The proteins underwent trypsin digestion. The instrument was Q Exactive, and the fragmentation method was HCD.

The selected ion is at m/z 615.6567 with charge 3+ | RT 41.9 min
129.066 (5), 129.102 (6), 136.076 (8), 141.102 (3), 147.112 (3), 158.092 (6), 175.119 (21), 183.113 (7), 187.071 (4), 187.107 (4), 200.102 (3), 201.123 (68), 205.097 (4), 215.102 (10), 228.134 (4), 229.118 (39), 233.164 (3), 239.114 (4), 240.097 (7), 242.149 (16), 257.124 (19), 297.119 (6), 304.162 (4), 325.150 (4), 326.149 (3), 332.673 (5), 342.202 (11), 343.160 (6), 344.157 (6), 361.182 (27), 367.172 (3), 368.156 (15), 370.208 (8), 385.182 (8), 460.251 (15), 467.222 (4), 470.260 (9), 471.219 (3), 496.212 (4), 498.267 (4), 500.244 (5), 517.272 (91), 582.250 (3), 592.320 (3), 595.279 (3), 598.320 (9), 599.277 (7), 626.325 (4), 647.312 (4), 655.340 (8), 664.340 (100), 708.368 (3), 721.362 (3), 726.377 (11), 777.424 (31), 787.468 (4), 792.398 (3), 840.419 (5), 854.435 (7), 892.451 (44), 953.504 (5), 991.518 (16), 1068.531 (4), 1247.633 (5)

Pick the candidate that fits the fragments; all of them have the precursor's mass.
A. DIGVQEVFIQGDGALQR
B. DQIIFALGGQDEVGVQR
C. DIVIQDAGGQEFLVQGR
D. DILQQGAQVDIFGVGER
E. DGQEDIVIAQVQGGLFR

Chosen: D (DILQQGAQVDIFGVGER). b and y ions matched: 2 for A, 2 for B, 3 for C, 20 for D and 1 for E.

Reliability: near certain, 99%
Matched peaks: 129.066 -> int(GA); 158.092 -> y1-NH3+; 175.119 -> y1+; 187.071 -> int(GE); 187.107 -> int(VD-CO); 200.102 -> int(AQ); 201.123 -> a2+; 205.097 -> int(FG); 215.102 -> int(VD); 228.134 -> int(QV); 229.118 -> b2+; 242.149 -> int(LQ); 257.124 -> int(QQ); 304.162 -> y2+; 332.673 -> y6++; 342.202 -> b3+; 343.160 -> int(QVD); 344.157 -> y3-NH3+; 361.182 -> y3+; 370.208 -> int(LQQ); 385.182 -> int(QQGA); 460.251 -> y4+; 470.260 -> b4+; 500.244 -> y5-NH3+; 517.272 -> y5+; 598.320 -> b5+; 647.312 -> y6-NH3+; 655.340 -> b6+; 664.340 -> y6+; 708.368 -> b7-H2O+; 726.377 -> b7+; 777.424 -> y7+; 854.435 -> b8+; 892.451 -> y8+; 953.504 -> b9+; 991.518 -> y9+; 1068.531 -> b10+; 1247.633 -> y12+